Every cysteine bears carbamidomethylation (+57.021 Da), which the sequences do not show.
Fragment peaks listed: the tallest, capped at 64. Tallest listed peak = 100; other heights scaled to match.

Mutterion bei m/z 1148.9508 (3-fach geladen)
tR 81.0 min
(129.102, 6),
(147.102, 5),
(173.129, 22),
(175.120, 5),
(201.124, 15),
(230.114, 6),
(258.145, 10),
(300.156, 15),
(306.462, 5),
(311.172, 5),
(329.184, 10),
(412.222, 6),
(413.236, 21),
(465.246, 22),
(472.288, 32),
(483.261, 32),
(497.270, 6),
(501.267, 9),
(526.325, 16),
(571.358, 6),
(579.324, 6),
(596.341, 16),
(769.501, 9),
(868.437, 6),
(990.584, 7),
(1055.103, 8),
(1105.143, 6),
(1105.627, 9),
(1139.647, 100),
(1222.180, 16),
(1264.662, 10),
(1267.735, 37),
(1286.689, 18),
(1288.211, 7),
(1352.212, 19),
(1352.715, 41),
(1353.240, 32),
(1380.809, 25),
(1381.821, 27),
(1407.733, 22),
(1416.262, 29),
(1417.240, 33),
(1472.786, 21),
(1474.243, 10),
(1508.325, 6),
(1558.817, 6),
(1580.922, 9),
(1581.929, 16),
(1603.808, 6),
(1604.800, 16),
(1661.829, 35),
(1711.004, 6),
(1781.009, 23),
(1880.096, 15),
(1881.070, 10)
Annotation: [(173.13, "a2"), (175.12, "y1"), (201.12, "b2"), (230.11, "int(GAT)"), (258.15, "b3"), (300.16, "int(VAE)"), (311.17, "b4-18"), (329.18, "b4"), (412.22, "b5-18"), (472.29, "y4"), (483.26, "b6-18"), (501.27, "b6"), (571.36, "y5"), (596.34, "b7-18"), (769.50, "y7"), (1105.14, "y21^2"), (1139.65, "y11"), (1222.18, "y23^2"), (1267.74, "y12"), (1286.69, "y24^2"), (1352.21, "y25^2"), (1352.72, "y25^2 iso1"), (1380.81, "y13"), (1381.82, "y13 iso1"), (1407.73, "y26-17^2"), (1416.26, "y26^2"), (1472.79, "y27^2"), (1508.33, "y28^2"), (1558.82, "y29^2"), (1580.92, "y15"), (1581.93, "y15 iso1"), (1781.01, "y17"), (1880.10, "y18")]
Proposed sequence: TVGATALQMEYATEVVAETVIKPASDVVVPISR
Probability correct: 0.99
Mods: none | Monoisotopic mass: 3443.8222 Da | Precursor error: +2.4 ppm | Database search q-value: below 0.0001 | Protein match: GcrA cell cycle regulator (BruAb1_0325, Q57F59) | Organism: Brucella abortus | Order not fixed by the main ion series: T1-V2, Y11-A12, T13-V15, A17-E18, T19-V20, P23-D26, P30-S32

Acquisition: The sample under study is from Brucella abortus. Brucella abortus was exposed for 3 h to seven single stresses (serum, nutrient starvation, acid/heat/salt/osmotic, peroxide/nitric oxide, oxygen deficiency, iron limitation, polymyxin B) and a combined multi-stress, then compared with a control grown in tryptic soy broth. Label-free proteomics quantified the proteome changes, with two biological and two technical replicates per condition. Recorded for this sample: strain: 104-M; material: cells. The digesting enzyme was trypsin. The mass spectrometer used for acquisition was Q Exactive.